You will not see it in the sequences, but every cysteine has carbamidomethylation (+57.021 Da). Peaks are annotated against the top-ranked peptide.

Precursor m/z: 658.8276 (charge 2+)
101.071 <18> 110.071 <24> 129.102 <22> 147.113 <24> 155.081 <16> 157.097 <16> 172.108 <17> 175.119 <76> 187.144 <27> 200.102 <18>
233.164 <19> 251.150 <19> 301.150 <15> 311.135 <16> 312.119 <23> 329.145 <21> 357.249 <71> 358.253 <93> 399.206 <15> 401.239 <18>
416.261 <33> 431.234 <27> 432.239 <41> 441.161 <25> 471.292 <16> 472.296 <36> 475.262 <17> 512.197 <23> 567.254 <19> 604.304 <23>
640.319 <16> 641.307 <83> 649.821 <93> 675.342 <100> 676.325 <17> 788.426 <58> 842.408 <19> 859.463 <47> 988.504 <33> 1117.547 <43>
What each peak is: y1 +R = 175.119 | y4 +QAT = 475.262 | y5 +E = 604.304 | y6 +A = 675.342 | y7 +I = 788.426 | y8 +A = 859.463 | y9 +E = 988.504 | y10 +Q[+0.9840] = 1117.547 | b2 +QA = 200.102 | b3 +Q[+0.9840] = 329.145 | b3-H2O = 311.135 | b3-NH3 = 312.119 | b4-NH3 = 441.161 | b5-NH3 = 512.197 | a1 = 101.071 | a2 = 172.108 | a3 = 301.150 | parent-H2O++ = 649.821
What it could be:
1. QAQ[+0.9840]EAIAEQATR (confidence 99%)
Monoisotopic mass: 1315.6368 Da; Mass error: +2.9 ppm; Cleavages seen: 8 of 11; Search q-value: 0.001; Precursor neutral mass: 1315.641 Da; Stretches of unproven order: Q1-A2, Q9-T11

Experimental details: For digestion, trypsin was used. MS2 spectra: HCD, acquired on Orbitrap Exploris 480.